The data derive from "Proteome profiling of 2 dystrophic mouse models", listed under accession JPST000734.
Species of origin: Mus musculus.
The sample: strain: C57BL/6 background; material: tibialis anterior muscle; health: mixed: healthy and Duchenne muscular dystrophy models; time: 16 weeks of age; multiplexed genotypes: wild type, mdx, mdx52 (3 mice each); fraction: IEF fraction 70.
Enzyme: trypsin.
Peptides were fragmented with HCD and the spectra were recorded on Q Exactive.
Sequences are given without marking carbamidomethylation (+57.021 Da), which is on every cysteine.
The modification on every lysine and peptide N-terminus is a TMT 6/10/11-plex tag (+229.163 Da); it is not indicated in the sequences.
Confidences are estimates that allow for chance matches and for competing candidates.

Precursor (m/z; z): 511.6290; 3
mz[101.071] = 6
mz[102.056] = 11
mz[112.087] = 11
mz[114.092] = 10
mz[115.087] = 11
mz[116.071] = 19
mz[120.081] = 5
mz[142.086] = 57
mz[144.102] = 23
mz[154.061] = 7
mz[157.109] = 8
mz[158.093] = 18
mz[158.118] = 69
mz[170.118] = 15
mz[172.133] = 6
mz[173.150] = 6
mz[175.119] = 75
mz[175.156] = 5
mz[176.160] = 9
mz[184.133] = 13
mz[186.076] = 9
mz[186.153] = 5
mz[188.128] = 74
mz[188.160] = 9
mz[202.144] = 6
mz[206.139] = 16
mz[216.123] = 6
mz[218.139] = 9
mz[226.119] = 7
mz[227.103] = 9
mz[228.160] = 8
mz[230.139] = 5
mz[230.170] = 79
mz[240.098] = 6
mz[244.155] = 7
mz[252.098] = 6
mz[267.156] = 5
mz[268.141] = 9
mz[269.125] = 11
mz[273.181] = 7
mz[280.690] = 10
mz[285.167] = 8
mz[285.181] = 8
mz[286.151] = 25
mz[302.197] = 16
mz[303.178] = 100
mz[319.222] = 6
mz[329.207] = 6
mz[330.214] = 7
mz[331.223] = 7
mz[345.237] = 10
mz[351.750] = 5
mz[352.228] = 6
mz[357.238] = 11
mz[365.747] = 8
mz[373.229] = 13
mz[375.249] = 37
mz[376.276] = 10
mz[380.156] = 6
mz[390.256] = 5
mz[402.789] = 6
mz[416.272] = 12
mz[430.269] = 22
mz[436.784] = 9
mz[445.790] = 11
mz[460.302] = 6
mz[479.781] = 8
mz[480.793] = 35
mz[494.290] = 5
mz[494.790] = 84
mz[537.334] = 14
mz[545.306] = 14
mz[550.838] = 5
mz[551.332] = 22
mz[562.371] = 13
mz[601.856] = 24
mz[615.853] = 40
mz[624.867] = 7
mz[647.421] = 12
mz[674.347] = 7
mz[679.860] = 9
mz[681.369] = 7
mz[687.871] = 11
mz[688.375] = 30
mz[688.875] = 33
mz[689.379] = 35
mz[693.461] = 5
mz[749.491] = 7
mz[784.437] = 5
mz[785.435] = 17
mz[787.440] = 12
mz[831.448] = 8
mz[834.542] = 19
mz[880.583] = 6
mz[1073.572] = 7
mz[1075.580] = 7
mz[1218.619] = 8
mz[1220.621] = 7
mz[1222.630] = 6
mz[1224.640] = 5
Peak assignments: 175.119 = y1 +R, 303.178 = y2 +Q, 545.306 = y4 +LE, 674.347 = y5 +E, 373.229 = b1 +E[Methyl], 365.747 = b2++ +K, 430.269 = b3++ +E, 494.790 = b4++ +E, 551.332 = b5++ +L, 615.853 = b6++ +E, 157.109 = y1-H2O, 158.093 = y1-NH3, 285.167 = y2-H2O, 286.151 = y2-NH3, 357.238 = b2-NH3++, 345.237 = a1, 101.071 = imm. Q, 102.056 = imm. E, 112.087 = imm. R-NH3, 230.170 = intact tag
Peptide: E[Methyl]KEELEQR
ID confidence: highly likely
Runners-up: nothing close
PTMs: methylation on E1 | Molecular formula: C60[13C]8H115N15[15N]2O22 | Error: +2.6 ppm | Protein: Eukaryotic translation initiation factor 3 subunit A (Eif3a, P23116) | Residues: 590-597 | Observed mass: 1531.865 Da